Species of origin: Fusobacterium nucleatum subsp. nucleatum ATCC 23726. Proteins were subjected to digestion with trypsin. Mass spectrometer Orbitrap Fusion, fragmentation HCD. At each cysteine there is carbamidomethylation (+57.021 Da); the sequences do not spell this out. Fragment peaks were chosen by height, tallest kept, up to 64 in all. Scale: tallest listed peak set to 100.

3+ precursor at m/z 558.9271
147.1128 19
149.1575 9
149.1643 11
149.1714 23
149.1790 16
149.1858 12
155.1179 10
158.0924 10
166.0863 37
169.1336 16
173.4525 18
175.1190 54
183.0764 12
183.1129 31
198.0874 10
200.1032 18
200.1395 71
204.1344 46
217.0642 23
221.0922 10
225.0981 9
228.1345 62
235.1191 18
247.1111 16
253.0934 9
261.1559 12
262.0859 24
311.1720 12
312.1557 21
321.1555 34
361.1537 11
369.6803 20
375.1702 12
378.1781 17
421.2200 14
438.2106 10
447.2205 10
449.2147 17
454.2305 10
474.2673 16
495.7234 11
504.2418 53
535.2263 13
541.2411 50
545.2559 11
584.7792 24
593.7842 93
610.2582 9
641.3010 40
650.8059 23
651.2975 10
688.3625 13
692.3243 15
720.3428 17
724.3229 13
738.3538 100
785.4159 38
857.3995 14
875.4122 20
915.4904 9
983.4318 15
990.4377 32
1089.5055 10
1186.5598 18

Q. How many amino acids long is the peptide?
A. Residues: 17.

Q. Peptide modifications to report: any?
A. Yep: oxidation on M4.

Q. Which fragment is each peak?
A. 147.11 = y_1 | 200.14 = a_3 | 204.13 = y_2 | 225.10 = internal-DH-CO | 228.13 = b_3 | 235.12 = internal-HP | 247.11 = internal-VM(ox) | 253.09 = internal-DH | 262.09 = internal-M(ox)N | 311.17 = b_4-CH4SO | 312.16 = internal-PVD | 321.16 = y_7^2 | 361.15 = internal-VM(ox)N | 369.68 = y_8^2 | 375.17 = b_4 | 438.21 = y_9^2 | 447.22 = y_5 | 449.21 = internal-PVDH | 495.72 = y_10^2 | 504.24 = y_6 | 535.23 = internal-PHGGGE | 545.26 = y_11^2 | 584.78 = y_12-H2O^2 | 593.78 = y_12^2 | 641.30 = y_7 | 650.81 = y_13^2 | 692.32 = y_14-CH4SO^2 | 720.34 = y_8-H2O | 724.32 = y_14^2 | 738.35 = y_8 | 857.40 = y_9-H2O | 875.41 = y_9 | 990.44 = y_10 | 1089.51 = y_11 | 1186.56 = y_12

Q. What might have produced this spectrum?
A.
1. GAVM(ox)NPVDHPHGGGEGK (near certain)

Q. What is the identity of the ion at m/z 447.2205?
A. Ion y_5 is the peak at m/z 447.2205: the last 5 residues (GGEGK), charge 1+.